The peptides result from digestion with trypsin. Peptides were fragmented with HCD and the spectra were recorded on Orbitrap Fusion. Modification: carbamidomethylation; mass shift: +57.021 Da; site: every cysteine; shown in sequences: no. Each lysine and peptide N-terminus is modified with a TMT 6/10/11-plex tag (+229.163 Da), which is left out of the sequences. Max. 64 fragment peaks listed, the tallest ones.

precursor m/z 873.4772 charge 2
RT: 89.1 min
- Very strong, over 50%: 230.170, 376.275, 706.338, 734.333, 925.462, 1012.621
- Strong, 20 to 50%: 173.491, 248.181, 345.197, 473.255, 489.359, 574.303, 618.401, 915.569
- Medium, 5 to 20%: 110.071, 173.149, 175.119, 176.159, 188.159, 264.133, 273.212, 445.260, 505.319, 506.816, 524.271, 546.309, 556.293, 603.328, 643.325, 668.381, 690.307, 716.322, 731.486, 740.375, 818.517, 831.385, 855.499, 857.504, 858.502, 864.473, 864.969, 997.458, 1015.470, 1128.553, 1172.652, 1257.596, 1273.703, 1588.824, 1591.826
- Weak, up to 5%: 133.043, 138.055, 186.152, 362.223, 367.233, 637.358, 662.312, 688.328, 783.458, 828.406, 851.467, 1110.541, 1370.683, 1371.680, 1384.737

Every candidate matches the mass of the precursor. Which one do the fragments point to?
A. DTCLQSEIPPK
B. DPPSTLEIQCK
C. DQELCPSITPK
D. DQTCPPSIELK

DQTCPPSIELK (D).

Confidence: 99%
Peak assignments: 1012.621 y7, 230.170 intact tag, 734.333 b4, 376.275 y1, 706.338 a4, 345.197 b1, 489.359 y2, 574.303 b3, 915.569 y6, 473.255 b2, 618.401 y3, 864.969 p-NH3++, 546.309 a3, 445.260 a2, 864.473 p-H2O++, 1172.652 y8, 506.816 y7++, 1257.596 b9, 731.486 y4, 831.385 b5, 524.271 internal-PPSIE, 716.322 b4-H2O, 818.517 y5, 1015.470 b7, 1273.703 y9, 1128.553 b8, 556.293 b3-H2O, 997.458 b7-H2O, 1110.541 b8-H2O, 637.358 y9++, 1371.680 b10 iso1, 1384.737 y10-NH3, 1370.683 b10, 133.043 imm. C(cam)